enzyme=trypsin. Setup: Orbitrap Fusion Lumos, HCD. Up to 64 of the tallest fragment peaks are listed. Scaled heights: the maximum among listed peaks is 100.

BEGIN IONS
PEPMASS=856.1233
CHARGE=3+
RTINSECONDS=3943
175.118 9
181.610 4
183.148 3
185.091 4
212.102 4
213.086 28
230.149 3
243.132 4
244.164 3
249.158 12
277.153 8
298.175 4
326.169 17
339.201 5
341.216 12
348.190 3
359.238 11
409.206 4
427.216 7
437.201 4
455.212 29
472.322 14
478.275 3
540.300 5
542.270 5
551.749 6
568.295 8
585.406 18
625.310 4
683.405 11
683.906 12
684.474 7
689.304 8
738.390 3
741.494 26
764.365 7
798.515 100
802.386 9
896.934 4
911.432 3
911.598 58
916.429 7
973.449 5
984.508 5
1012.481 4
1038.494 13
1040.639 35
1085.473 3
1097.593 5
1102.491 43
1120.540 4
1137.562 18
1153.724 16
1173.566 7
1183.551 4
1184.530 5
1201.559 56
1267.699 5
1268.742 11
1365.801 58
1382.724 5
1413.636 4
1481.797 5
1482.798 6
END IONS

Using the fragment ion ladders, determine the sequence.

The precursor at m/z 856.1233 with charge 3+ has a neutral mass of 2565.348 Da.

The y-ion series, read from the C-terminus, with a start of 19.018 (water plus a proton):
y1 175.118: +156.100 = R
y3 359.238: +184.120 = a gap, perhaps A + L/I
y4 472.322: +113.084 = L/I
y5 585.406: +113.084 = L/I
y6 684.474: +99.068 = V
y7 741.494: +57.020 = G
y8 798.515: +57.021 = G
y9 911.598: +113.083 = L/I
y10 1040.639: +129.041 = E
y11 1153.724: +113.085 = L/I
y12 1268.742: +115.018 = D
y13 1365.801: +97.059 = P
Gap from the last y ion to MH+: 1200.55 = a stretch of undetermined residues

In the b series, reading runs from the N-terminus and begins at a proton (1.007):
b? 542.270: +541.263 = a stretch of undetermined residues
b? 689.304: +147.034 = M(+15.99)
b? 802.386: +113.082 = L/I
b? 916.429: +114.043 = N
b? 973.449: +57.020 = G
b? 1102.491: +129.042 = E
b? 1201.559: +99.068 = V
b? 1413.636: +212.077 = a gap, perhaps D + P

From these steps alone: <541.263>M[Oxidation]LNGEVPDLELGGVLL<184.120>R. L = Leu or Ile.

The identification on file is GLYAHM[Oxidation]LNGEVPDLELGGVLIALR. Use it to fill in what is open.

541.263 = GLYAH (calculated 541.265)
184.120 = AL (calculated 184.121)
Calculated mass 2565.362 Da; observed 2565.348 Da.

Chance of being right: 0.99
Labelled peaks:
ion	m/z
y8	798.515
y13	1365.801
y9	911.598
b11	1201.559
b10	1102.491
y10	1040.639
PDLE internal	455.212
PD internal	213.086
y7	741.494
b11-CH4SO	1137.562
y5	585.406
EVP internal	326.169
y11	1153.724
y4	472.322
b10-CH4SO	1038.494
y13²⁺ 13C	683.906
LY-CO internal	249.158
y12	1268.742
y3	359.238
y13²⁺	683.405
b7	802.386
y1	175.118
PDLEL internal	568.295
b6	689.304
LY internal	277.153
y6	684.474
b8	916.429
a11	1173.566
b10²⁺	551.749
b9	973.449
b11-NH3	1184.530
b5	542.270
PD-CO internal	185.091
LE internal	243.132
b13	1413.636
b6-CH4SO	625.310
b11-H2O	1183.551
b10-NH3	1085.473
b7-CH4SO	738.390
LYA internal	348.190